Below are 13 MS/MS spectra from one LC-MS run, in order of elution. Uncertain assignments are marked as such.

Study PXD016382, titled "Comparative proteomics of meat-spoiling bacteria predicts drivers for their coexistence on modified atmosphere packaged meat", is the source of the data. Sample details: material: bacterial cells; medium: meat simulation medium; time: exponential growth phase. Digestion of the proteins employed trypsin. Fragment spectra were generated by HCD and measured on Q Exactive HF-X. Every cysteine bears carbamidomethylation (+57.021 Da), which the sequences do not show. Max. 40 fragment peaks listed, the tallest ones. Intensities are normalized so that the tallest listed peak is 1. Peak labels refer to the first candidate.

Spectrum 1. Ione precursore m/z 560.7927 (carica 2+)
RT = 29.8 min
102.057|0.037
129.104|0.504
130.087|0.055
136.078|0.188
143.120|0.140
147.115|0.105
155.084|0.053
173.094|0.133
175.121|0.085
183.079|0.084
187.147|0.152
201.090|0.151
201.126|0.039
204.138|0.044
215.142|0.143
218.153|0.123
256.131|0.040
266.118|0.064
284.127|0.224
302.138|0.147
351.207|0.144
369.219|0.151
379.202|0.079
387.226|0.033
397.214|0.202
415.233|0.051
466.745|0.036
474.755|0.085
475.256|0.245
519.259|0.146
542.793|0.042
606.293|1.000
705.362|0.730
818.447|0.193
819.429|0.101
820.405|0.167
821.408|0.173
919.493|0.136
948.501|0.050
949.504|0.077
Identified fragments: y1 +R 175.121; y4 +SQE 519.259; y5 +S 606.293; y6 +V 705.362; y7 +L 818.447; y8 +T 919.493; b2 +EA 201.090; b3 +T 302.138; b2-H2O 183.079; b3-H2O 284.127; b4-H2O 397.214; a1 102.057; a2 173.094; internal TL-CO 187.147; internal TL 215.142; internal LVSS 387.226
Peptide matches:
#1 EATLVSSQER via the M+1 peak (99%)
Molecular formula: C45H78N14O19 | Cleavages seen: 6 of 9 | Source protein: NUDIX domain-containing protein (RAK27_01450, A0AAW9JYP2) | Residues: 173-182 | Precursor neutral mass: 1119.571 Da (M+1 peak)

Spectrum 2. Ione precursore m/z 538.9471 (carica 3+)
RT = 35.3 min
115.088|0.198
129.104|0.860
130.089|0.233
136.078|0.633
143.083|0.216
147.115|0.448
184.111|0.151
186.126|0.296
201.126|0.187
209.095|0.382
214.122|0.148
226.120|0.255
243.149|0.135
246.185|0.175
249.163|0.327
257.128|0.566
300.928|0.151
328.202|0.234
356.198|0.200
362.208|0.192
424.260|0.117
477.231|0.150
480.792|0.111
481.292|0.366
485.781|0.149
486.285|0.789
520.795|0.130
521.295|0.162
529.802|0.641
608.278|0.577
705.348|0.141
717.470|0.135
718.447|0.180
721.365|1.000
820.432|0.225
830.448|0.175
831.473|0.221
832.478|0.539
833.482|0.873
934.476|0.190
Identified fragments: y1 +K 147.115; y1-NH3 130.089; y2-NH3 201.126; a2 249.163; Imm-Y 136.078
Peptide matches:
#1 YLDIDANQHVNNAK (50%)
Precursor neutral mass: 1613.819 Da

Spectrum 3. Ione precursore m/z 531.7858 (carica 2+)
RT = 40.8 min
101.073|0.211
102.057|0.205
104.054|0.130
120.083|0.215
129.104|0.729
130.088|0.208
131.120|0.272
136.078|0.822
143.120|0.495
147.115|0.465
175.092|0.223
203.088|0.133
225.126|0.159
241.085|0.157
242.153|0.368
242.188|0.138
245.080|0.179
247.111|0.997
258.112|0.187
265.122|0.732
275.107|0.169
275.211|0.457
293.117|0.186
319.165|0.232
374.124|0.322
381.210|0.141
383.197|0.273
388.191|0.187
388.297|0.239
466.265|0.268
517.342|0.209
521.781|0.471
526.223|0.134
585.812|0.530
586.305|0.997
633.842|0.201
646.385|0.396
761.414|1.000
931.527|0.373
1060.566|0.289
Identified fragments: y1 +K 147.115; y3 +N[+0.9840]G 319.165; y9 931.527; y9²⁺ 466.265; b2 +MA 203.088; y1-H2O 129.104; y1-NH3 130.088; a2 175.092; Imm-M 104.054
Peptide matches:
#1 MATDIIVN[+0.9840]GK (55%)
Precursor neutral mass: 1061.557 Da

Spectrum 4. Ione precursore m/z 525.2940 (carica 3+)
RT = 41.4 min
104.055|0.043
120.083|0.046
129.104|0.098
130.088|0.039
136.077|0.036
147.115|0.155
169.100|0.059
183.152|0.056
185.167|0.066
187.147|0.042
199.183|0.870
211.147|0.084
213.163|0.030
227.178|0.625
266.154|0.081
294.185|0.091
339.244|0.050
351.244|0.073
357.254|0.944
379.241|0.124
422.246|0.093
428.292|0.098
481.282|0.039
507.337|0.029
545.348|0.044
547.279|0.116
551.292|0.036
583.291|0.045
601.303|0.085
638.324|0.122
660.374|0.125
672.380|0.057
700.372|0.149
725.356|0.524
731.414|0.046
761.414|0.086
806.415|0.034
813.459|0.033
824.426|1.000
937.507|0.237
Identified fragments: y1 +K 147.115; y5 547.279; y7 +TI 761.414; b5 601.303; b6 +V 700.372; b7 +L 813.459; y1-H2O 129.104; y1-NH3 130.088; b2-NH3²⁺ 120.083; b5-H2O 583.291; a6 672.380
Peptide matches:
#1 RVEESVLTIN[+0.9840]GVEK (85%)
Molecular formula: C67H116N18O25 | Cleavages seen: 5 of 13 | Source protein: Copper chaperone CopZ (RAK27_05975, A0AAW9K1G3) | Residues: 19-32 | Precursor neutral mass: 1572.860 Da

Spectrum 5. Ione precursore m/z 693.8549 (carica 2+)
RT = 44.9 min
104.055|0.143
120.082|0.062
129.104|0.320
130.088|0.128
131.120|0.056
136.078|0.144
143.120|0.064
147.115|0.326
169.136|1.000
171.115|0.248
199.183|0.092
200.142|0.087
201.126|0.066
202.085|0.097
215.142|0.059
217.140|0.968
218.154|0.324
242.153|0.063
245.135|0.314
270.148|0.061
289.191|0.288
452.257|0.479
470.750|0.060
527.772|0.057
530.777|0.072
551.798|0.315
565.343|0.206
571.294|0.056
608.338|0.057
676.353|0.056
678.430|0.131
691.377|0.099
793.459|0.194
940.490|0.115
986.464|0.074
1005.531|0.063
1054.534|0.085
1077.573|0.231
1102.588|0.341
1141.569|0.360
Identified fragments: y1 +K 147.115; y2 +A 218.154; y3 +A 289.191; y4 +Y 452.257; y5 +I 565.343; y6 +L 678.430; y7 +D 793.459; y8 +M[+15.9949] 940.490; y8²⁺ 470.750; y9 +N 1054.534; y9²⁺ 527.772; y10 +S 1141.569; y10²⁺ 571.294; b2 +LM 245.135; y1-H2O 129.104; y1-NH3 130.088; y2-H2O 200.142; y2-NH3 201.126; y10-CH4SO 1077.573; a2 217.140; internal SN 202.085; Imm-M 104.055; Imm-Y 136.078
Peptide matches:
#1 LMSNM[+15.9949]DLIYAAK via the M+1 peak (99%)
Molecular formula: C60H100N14O19S2 | Cleavages seen: 10 of 11 | Source protein: Ethanolamine ammonia-lyase large subunit (eutB, A0AAW9JR96) | Residues: 128-139 | Precursor neutral mass: 1385.695 Da (M+1 peak)

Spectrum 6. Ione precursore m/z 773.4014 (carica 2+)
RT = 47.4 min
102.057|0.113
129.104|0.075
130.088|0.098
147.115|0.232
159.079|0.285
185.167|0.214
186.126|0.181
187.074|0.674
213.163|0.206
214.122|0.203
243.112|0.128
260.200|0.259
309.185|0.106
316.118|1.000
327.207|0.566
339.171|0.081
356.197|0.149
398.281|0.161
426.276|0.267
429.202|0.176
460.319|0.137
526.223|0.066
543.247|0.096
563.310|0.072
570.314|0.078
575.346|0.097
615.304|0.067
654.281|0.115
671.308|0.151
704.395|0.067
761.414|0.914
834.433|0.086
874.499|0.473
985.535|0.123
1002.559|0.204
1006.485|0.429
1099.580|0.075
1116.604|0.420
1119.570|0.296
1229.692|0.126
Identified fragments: y1 +K 147.115; y2 +I 260.200; y4 +TV 460.319; y5 +D 575.346; y6 +E 704.395; y7 +G 761.414; y8 +I 874.499; y9 +Q 1002.559; y10 +N 1116.604; y11 +L 1229.692; b2 +DA 187.074; b3 +E 316.118; b4 +L 429.202; b5 +N 543.247; b6 +Q 671.308; y1-H2O 129.104; y1-NH3 130.088; y9-NH3 985.535; y10-NH3 1099.580; b5-NH3 526.223; b6-NH3 654.281; a2 159.079; internal VI-CO 185.167; internal VI 213.163; internal NQ 243.112; internal LNQ 356.197; Imm-E 102.057
Peptide matches:
#1 DAELNQIGEDTVIK via the M+1 peak (99%)
Molecular formula: C65H109N17O26 | Cleavages seen: 11 of 13 | Source protein: Ribonuclease J (rnj, A0AAW9K8Y8) | Residues: 117-130 | Precursor neutral mass: 1544.788 Da (M+1 peak)

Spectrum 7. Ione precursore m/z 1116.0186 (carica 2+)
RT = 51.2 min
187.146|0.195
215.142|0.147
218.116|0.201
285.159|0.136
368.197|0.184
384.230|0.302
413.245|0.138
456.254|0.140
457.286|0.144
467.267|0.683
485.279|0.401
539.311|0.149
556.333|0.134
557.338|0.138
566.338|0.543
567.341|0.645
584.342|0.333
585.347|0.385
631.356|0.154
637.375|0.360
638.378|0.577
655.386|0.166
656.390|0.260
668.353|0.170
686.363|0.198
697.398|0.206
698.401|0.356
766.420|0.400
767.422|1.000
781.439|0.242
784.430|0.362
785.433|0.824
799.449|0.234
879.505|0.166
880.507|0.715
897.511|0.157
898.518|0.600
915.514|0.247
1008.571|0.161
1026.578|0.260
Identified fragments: no assignments
Peptide matches: no peptide assigned
Precursor neutral mass: 2230.023 Da

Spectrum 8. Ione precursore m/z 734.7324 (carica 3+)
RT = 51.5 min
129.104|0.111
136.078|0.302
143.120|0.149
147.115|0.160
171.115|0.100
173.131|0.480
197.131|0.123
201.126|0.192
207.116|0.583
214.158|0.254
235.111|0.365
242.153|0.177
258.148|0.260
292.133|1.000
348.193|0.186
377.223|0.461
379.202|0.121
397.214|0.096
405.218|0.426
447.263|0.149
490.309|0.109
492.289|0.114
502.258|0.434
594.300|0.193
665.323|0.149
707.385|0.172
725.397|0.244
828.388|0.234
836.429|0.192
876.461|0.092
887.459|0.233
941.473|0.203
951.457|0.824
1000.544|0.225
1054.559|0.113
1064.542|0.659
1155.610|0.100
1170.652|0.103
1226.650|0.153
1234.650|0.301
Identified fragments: no assignments
Peptide matches: no reliable match
Precursor neutral mass: 2201.175 Da

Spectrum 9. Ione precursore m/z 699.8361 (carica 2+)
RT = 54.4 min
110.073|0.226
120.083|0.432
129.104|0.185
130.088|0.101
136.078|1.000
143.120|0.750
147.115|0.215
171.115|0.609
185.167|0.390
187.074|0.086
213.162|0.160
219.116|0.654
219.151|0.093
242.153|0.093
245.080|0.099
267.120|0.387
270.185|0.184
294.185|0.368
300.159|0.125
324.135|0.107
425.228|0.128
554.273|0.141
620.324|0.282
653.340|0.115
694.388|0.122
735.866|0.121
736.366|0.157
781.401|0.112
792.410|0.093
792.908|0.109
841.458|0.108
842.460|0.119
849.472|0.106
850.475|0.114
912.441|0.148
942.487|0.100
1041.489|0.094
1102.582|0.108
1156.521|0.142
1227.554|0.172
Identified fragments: y1 +K 147.115; y2 +F 294.185; y3 +M 425.228; y4 +E 554.273; y5 +V 653.340; y6 +Q 781.401; y7 +M 912.441; y8 +E 1041.489; y9 +D 1156.521; y10 +A 1227.554; b2 +GL 171.115; b3 +A 242.153; y1-H2O 129.104; y1-NH3 130.088; a2 143.120; internal AD 187.074; internal DE 245.080; internal LAD 300.159; Imm-F 120.083
Peptide matches:
#1 GLADEMQVEMFK via the M+1 peak (99%)
Molecular formula: C60H96N14O20S2 | Cleavages seen: 10 of 11 | Source protein: Bifunctional protein FolD (folD, A0AAW9JXU3) | Residues: 5-16 | Precursor neutral mass: 1397.658 Da (M+1 peak)

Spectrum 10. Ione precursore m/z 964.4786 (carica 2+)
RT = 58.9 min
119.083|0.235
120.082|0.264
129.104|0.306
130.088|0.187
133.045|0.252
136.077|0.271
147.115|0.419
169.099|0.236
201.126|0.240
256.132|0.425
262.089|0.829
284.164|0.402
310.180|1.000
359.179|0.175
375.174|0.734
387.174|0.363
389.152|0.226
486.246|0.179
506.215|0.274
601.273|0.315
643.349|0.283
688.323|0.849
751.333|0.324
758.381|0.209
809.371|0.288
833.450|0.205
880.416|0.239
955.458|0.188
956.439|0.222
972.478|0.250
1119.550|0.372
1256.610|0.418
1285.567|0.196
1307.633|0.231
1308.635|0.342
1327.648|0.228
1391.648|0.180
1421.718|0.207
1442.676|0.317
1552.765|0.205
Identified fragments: y1 +K 147.115; y8 833.450; y12 1307.633; b2 +TC 262.089; b3 +I 375.174; b4 +M 506.215; y1-H2O 129.104; y1-NH3 130.088; y2-NH3 201.126; internal MIN 359.179; Imm-C(cam) 133.045; y12 13C 1308.635
Peptide matches:
#1 TCIMIDDMINTGETLAK via the M+2 peak (80%)
Precursor neutral mass: 1926.943 Da (M+2 peak)

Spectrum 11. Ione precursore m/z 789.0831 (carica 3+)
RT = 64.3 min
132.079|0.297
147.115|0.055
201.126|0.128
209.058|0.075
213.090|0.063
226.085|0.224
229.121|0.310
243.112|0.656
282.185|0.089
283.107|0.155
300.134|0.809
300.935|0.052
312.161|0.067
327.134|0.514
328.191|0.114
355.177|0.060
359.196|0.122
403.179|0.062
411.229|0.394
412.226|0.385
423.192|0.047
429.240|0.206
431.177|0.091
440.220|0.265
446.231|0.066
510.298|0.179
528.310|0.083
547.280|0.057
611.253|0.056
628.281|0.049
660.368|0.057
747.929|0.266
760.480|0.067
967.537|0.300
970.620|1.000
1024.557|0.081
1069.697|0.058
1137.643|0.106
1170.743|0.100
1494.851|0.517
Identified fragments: y1 +K 147.115; y3 +PD 359.196; y4 +S 446.231; y5 +T 547.280; y6 +L 660.368; y9 +NHL 1024.557; y10 +L 1137.643; y13 +PFI 1494.851; y13²⁺ 747.929; y17²⁺ 967.537; b2 +NQ 243.112; b3 +G 300.134; b4 +M 431.177; b2-NH3 226.085; b3-NH3 283.107; a4 403.179; internal PD 213.090; internal PDN 327.134; internal PDNI 440.220
Peptide matches:
#1 NQGMPDNIPFILNHLLTSPDK via the M+1 peak (99%)
Molecular formula: C105H166N28O32S | Cleavages seen: 11 of 20 | Source protein: 8-oxo-dGTP diphosphatase (RAK27_05545, A0AAW9JRH2) | Residues: 116-136 | Precursor neutral mass: 2364.227 Da (M+1 peak)

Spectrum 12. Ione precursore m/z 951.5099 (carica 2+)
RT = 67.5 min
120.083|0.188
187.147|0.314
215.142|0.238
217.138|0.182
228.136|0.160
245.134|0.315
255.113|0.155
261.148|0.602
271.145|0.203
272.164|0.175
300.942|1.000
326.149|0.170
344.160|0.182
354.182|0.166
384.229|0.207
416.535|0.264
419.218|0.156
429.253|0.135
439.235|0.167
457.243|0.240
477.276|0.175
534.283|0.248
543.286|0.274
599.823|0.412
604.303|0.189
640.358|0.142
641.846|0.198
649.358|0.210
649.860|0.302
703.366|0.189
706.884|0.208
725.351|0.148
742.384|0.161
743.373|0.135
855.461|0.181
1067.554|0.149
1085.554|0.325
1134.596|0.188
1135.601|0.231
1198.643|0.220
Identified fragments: y2 +LE 261.148; y4 +SA 419.218; y7 +GGA 604.303; y8 +V 703.366; b3 +QAA 271.145; b4 +I 384.229; b7 +TQE 742.384; b8 +I 855.461; b10 +TE 1085.554; b11 +I 1198.643; b7-NH3 725.351; b10-H2O 1067.554; internal SAL 272.164
Peptide matches:
#1 QAAITQEITEIVGGASALE via the M+1 peak (99%)
Molecular formula: C81H137N21O31 | Cleavages seen: 9 of 18 | Precursor neutral mass: 1901.005 Da (M+1 peak)

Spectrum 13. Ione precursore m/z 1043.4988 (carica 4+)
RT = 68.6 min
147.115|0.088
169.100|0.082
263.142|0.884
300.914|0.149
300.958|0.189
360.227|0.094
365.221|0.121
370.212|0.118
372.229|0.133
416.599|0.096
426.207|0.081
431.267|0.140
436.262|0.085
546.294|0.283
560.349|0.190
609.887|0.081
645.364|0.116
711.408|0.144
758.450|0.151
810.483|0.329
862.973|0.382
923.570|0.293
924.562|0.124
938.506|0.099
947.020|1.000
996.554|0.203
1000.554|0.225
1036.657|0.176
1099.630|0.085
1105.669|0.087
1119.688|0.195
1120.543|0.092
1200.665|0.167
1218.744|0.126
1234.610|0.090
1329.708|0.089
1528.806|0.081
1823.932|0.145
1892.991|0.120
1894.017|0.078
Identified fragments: y1 +K 147.115
Peptide matches:
#1 NEGVDTTHNPEFTMLEVYTAYTDYKDVM[+15.9949]DLTEGLIK via the M+2 peak (15%)
#2 NEGVDTTHN[+0.9840]PEFTM[+15.9949]LEVYTAYTDYKDVMDLTEGLIK via the M+1 peak (10%)
#3 N[+0.9840]EGVDTTHNPEFTM[+15.9949]LEVYTAYTDYKDVMDLTEGLIK via the M+1 peak (10%)
#4 NEGVDTTHNPEFTM[+15.9949]LEVYTAYTDYKDVMDLTEGLIK via the M+2 peak (10%)
Precursor neutral mass: 4169.966 Da (M+2 peak)